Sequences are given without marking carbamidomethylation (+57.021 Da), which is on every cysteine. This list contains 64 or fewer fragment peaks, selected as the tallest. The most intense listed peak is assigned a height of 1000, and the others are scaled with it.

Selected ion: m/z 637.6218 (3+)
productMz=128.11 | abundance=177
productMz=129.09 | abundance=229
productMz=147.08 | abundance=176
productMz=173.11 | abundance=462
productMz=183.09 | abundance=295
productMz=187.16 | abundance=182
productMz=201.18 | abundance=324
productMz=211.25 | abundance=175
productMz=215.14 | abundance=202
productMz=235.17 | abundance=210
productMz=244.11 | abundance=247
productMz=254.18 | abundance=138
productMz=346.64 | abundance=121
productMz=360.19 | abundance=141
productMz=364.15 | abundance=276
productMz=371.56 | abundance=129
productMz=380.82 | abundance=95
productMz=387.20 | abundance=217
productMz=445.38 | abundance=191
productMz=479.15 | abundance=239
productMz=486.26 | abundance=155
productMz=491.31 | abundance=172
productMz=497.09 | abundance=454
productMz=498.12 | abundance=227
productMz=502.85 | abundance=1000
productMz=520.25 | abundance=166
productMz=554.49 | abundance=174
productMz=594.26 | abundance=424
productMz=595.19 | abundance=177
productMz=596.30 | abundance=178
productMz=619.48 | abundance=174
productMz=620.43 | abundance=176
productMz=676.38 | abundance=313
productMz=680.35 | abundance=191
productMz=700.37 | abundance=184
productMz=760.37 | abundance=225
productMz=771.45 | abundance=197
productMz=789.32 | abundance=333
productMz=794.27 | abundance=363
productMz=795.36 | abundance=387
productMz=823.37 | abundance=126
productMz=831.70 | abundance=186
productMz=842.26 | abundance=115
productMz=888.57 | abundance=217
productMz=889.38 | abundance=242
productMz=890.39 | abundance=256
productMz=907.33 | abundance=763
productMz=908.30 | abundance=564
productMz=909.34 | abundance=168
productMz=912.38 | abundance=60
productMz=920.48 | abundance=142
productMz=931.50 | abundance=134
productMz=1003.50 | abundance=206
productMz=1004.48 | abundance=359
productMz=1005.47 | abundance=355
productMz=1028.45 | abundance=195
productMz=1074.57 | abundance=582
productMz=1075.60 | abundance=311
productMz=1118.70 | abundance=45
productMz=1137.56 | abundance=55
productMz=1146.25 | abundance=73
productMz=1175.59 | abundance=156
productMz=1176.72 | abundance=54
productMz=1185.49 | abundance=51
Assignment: HPFDPPSEPLNCCVNK - 0.99
Molecular formula: C82H123N23O26S2 | Theoretical neutral mass: 1909.8451 Da | Protein match: Titin isoform X1 (ttn.2, A0AC58GHF7) | Species: Danio rerio | Residues the ladder does not order: H1-P2, F3-D4, S7-L10, V14-N15
Fragment matches: y1-H2O+ 129.09 | y1+ 147.08 | b2+ 235.17 | y2-NH3+ 244.11 | b6++ 346.64 | y3+ 360.19 | b3-H2O+ 364.15 | b4-H2O+ 479.15 | b4+ 497.09 | y8++ or b9++ 502.85 | y4+ 520.25 | b5+ 594.26 | b5+ 13C 595.19 | y5+ 680.35 | b7-H2O+ 760.37 | y6+ 794.27 | y7-H2O+ or b8-H2O+ 889.38 | y7+ or b8+ 907.33 | y8+ or b9+ 1004.48

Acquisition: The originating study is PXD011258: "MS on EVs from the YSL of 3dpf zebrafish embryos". Taxon: Danio rerio. Conditions of this sample: material: extracellular vesicles. Proteins were subjected to digestion with trypsin. The measurements used LTQ Orbitrap as the mass spectrometer and HCD for fragmentation. MS2 resolution: low (0.5 m/z tolerance).